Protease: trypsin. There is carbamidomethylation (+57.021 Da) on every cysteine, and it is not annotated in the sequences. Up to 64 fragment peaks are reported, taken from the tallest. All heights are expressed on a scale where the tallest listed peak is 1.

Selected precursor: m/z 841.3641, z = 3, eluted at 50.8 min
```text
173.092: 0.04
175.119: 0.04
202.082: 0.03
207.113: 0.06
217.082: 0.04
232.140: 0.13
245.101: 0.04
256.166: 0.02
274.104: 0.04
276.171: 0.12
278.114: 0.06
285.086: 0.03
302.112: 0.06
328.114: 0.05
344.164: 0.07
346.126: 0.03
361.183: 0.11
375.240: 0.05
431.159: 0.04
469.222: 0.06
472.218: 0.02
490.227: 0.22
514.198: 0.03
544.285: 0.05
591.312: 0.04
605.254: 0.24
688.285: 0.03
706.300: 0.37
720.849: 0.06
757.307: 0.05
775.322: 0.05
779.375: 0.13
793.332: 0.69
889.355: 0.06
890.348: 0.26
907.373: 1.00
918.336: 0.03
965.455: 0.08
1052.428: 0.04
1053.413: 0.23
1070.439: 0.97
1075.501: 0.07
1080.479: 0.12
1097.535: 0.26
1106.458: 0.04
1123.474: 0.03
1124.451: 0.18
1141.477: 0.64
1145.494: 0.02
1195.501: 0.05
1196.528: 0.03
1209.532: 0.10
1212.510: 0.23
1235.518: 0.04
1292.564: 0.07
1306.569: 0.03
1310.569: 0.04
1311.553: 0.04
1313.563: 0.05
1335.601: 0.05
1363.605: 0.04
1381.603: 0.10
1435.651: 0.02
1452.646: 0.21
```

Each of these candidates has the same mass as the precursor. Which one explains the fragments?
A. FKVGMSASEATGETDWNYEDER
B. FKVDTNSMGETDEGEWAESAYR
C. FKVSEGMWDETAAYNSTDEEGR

Answer: C
Matched b and y ions stand at 6 for A, 4 for B and 22 for C.

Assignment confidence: confident, 99%
Peak annotations: 175.119 y1, 232.140 y2, 361.183 y3, 490.227 y4, 605.254 y5, 706.300 y6, 793.332 y7, 907.373 y8, 1070.439 y9, 1141.477 y10, 1212.510 y11, 1313.563 y12, 276.171 b2, 375.240 b3, 591.312 b5, 779.375 b7, 965.455 b8, 1080.479 b9, 1209.532 b10, 1310.569 b11, 1381.603 b12, 1452.646 b13, 472.218 y4-H2O, 688.285 y6-H2O, 775.322 y7-H2O, 889.355 y8-H2O, 890.348 y8-NH3, 1052.428 y9-H2O, 1053.413 y9-NH3, 1123.474 y10-H2O, 1124.451 y10-NH3, 1292.564 b11-H2O, 1363.605 b12-H2O, 173.092 internal-TA, 202.082 internal-NS, 217.082 internal-SE, 274.104 internal-SEG, 278.114 internal-YN, 302.112 internal-WD, 328.114 internal-DET-H2O, 346.126 internal-DET, 431.159 internal-WDE